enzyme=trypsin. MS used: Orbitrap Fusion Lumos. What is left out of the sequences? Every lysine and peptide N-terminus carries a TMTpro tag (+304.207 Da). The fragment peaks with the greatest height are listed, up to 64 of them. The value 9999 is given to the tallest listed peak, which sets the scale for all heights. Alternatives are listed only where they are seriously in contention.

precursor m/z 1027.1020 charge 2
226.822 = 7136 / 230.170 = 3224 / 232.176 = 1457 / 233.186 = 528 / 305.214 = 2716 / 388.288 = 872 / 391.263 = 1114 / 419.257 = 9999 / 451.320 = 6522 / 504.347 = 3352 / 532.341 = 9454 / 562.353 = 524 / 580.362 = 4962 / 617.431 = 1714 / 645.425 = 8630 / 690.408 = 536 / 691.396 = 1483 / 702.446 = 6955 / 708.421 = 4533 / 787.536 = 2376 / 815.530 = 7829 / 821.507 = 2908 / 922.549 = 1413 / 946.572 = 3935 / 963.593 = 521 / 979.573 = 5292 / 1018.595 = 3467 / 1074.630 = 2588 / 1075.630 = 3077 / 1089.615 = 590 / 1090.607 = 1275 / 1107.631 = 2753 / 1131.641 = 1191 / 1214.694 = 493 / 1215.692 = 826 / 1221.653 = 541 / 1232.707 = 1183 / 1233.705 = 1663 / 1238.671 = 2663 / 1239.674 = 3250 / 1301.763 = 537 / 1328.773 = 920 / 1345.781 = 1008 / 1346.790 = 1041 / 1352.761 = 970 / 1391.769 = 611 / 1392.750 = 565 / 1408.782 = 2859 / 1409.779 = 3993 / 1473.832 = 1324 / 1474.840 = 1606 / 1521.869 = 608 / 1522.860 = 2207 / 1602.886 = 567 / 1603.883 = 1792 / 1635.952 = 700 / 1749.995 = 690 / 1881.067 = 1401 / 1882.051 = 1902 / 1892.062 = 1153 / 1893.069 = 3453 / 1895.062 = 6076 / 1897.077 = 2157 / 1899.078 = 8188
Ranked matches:
1) NLLGLMQGTLQEK (0.99)
Formula: C78[13C]14H159N19[15N]4O26S
Monoisotopic mass: 2052.1898 Da
Precursor error: -0.2 ppm
Share of listed intensity explained: 72%
Observed mass: 2052.189 Da
Stretches of unproven order: none
Peak identities: 305.214: whole tag, 391.263: a1, 419.257: b1, 451.320: y1, 504.347: a2, 532.341: b2, 562.353: y2-H2O, 580.362: y2, 617.431: a3, 645.425: b3, 690.408: y3-H2O, 691.396: y3-NH3, 702.446: b4, 708.421: y3, 787.536: a5, 815.530: b5, 821.507: y4, 922.549: y5, 946.572: b6, 979.573: y6, 1018.595: precursor-NH3++, 1074.630: b7, 1075.630: b7 13C, 1089.615: y7-H2O, 1090.607: y7-NH3, 1107.631: y7, 1131.641: b8, 1214.694: b9-H2O, 1221.653: y8-NH3, 1232.707: b9, 1233.705: b9 13C, 1238.671: y8, 1239.674: y8 13C, 1345.781: b10, 1346.790: b10 13C, 1408.782: y10, 1409.779: y10 13C, 1473.832: b11, 1474.840: b11 13C, 1521.869: y11, 1602.886: b12